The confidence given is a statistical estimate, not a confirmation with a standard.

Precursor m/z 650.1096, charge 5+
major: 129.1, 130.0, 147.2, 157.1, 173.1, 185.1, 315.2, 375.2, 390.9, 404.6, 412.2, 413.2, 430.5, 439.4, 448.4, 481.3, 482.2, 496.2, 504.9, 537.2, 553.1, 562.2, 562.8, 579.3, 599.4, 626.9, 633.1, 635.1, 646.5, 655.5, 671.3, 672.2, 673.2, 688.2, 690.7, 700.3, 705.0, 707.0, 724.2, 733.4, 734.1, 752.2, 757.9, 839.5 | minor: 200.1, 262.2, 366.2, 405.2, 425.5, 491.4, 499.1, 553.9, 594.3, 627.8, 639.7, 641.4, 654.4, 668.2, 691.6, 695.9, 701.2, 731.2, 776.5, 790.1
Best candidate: RPSTNDHSLDEGVGLVHSNTATEHIPS[Phospho]PAK (confident, 98%)
Mods: phosphorylation on S27
Elemental formula: C133H213N42O51P
Mass error: +0.4 ppm
From protein: Hydroxymethylglutaryl-CoA synthase, cytoplasmic (Hmgcs1, P17425)
Precursor neutral mass: 3245.512 Da
Order taken from the database: R1-D6, D10-E11, H17-I25, P26-S27, P28-A29
Labelled peaks:
147.2  y1
315.2  y3
579.3  y5
671.3  b6
404.6  b7 2+
448.4  b8 2+
504.9  b9 2+
626.9  b11 2+
655.5  b12 2+
705.0  b13 2+
733.4  b14 2+
790.1  b15 2+
839.5  b16 2+
200.1  y2-H2O
594.3  y6-H3PO4
129.1  a1 or y1-H2O
481.3  y5-H3PO4 or y9-H3PO4 2+
672.2  b6 isotope

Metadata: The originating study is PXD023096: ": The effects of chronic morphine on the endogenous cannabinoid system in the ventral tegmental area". Source organism: Rattus norvegicus. Experimental condition: strain: Sprague Dawley; material: ventral tegmental area tissue; extract: RIPA lysate, SDS-PAGE in-gel trypsin digest. Tandem mass spectra were obtained on Orbitrap Fusion Lumos. Expect fragment mass errors of up to 0.5 m/z.